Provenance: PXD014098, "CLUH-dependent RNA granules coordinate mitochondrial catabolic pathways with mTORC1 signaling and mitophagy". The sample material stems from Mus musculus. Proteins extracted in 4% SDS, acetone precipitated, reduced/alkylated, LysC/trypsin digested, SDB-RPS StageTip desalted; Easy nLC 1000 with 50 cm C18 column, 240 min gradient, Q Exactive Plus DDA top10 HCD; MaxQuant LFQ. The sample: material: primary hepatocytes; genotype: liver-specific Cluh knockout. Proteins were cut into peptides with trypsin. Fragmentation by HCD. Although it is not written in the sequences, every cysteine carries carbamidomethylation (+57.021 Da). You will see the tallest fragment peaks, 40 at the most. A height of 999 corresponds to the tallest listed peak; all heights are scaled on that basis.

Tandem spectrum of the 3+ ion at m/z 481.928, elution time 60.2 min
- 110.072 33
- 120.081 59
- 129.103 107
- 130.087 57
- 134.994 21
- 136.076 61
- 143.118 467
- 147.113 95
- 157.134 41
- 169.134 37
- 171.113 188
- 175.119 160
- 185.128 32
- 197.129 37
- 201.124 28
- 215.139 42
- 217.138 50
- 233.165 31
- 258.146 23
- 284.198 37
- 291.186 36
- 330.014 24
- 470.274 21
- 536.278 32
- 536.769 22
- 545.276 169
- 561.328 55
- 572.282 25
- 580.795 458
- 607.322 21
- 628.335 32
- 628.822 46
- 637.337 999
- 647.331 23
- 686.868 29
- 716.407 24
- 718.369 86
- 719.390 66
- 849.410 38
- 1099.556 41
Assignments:
  110.072 Imm-H
  136.076 Imm-Y
  143.118 a2+
  157.134 internal-LA-CO
  171.113 b2+
  175.119 y1+
  185.128 internal-LA
  284.198 b3+
  291.186 y4++
  536.769 y8-NH3++
  545.276 y8++
  572.282 y9-NH3++
  580.795 y9++
  628.335 y10-H2O++
  628.822 y10-NH3++
  637.337 y10++
  686.868 y11++
Possible sequences: {"AVLAESYERIHR": 0.99}
Modifications: none; Calculated mass: 1442.7630 Da; Backbone bonds with an ion: 6 of 11; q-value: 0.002; Protein: Cytoplasmic aconitate hydratase (Aco1, P28271); Organism: Mus musculus; Measured neutral mass: 1442.762 Da; Order not shown by the fragments: E5-E8, R9-H11